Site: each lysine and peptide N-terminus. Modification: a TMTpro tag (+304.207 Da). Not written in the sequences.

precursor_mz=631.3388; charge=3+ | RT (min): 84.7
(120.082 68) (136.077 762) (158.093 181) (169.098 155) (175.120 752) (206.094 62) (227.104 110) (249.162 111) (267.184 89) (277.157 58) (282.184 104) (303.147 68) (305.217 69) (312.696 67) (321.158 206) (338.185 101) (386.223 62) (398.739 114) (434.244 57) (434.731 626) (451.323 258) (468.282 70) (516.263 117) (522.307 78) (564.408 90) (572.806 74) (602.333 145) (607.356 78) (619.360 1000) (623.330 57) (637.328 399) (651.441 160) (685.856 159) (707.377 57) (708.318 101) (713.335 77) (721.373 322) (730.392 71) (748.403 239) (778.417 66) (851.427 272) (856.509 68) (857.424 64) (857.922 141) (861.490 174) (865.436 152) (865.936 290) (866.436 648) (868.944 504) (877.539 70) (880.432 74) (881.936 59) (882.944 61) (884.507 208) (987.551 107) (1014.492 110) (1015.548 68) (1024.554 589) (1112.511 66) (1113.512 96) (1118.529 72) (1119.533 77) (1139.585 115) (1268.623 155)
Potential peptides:
#1 YREDYIEPALYR (confidence 99%)
Modifications: only the fixed ones | Formula: C81[13C]7H131N19[15N]2O25 | Error: +7.7 ppm | Backbone bonds with an ion: 11 of 11 | Protein: Lysine-specific demethylase 4A (Kdm4a, Q8BW72) | Order not shown by the fragments: none
Peaks accounted for: {"y1": 175.12, "y2": 338.19, "y4": 522.31, "y5": 619.36, "y6": 748.40, "y7": 861.49, "y8": 1024.55, "y9": 1139.59, "y10": 1268.62, "b1": 468.28, "b2(2+)": 312.70, "b4(2+)": 434.73, "b5(2+)": 516.26, "b6(2+)": 572.81, "b7(2+)": 637.33, "b8(2+)": 685.86, "b9(2+)": 721.37, "y1-NH3": 158.09, "y2-NH3": 321.16, "y3-NH3": 434.24, "y5-NH3": 602.33, "y6-H2O": 730.39, "b2-NH3": 607.36, "b4-NH3": 851.43, "b5-NH3": 1014.49, "internal-PA": 169.10, "internal-EP": 227.10, "internal-YI-CO": 249.16, "internal-YI": 277.16, "internal-PAL": 282.18, "Y immonium": 136.08, "cleaved tag": 305.22}

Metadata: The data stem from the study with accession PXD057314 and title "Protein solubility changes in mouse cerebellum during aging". Source species: Mus musculus. The study examines how protein solubility in mouse cerebellum changes with age, profiling soluble and insoluble (insolubilome) tissue fractions. Samples were pooled in one 18-plex TMT set, and each run is one basic pH reverse phase fraction of that pooled mix. Recorded for this sample: run type: fraction series; material: cerebellum; fraction: 54. Digest: trypsin. Spectra were acquired by HCD fragmentation; the instrument was Orbitrap Exploris 480.